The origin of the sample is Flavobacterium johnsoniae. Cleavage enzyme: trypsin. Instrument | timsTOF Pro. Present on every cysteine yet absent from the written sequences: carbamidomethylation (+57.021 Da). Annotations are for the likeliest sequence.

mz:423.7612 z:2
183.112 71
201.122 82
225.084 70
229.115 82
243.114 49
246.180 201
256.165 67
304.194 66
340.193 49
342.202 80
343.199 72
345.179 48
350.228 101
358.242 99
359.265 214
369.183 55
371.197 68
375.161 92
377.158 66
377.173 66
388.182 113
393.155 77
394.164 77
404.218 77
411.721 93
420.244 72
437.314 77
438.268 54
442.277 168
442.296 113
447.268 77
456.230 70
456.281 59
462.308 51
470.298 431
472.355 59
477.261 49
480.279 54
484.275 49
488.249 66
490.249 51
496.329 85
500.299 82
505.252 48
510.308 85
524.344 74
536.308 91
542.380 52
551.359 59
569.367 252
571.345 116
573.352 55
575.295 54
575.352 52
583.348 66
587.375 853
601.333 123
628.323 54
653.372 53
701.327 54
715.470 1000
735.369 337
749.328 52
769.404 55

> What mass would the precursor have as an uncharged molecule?
Using (m/z − 1.00728) × 2, the mass is 845.508 Da.

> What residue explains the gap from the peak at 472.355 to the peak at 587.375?
Gap of 115.020 observed, consistent with residue mass 115.027 for aspartate (D).

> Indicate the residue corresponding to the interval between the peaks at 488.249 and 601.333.
A gap of 113.084 fits leucine or isoleucine (L/I), residue mass 113.084.

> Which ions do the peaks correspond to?
243.114 → b2-17
246.180 → y2
342.202 → internal DLL
358.242 → y6^2+
359.265 → y3
470.298 → internal KDLL
472.355 → y4
488.249 → b4
569.367 → y5-18
587.375 → y5
601.333 → b5
715.470 → y6

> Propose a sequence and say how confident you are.
MKDLLVK (0.99)

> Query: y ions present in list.
y2, y3, y4, y5 and y6.

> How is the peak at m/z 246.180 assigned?
It is y2 at m/z 246.180: the last 2 residues (VK), charge 1+.

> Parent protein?
Histone H1 (BKM63_20470, A0A1J7BNQ1), residues 1 to 7.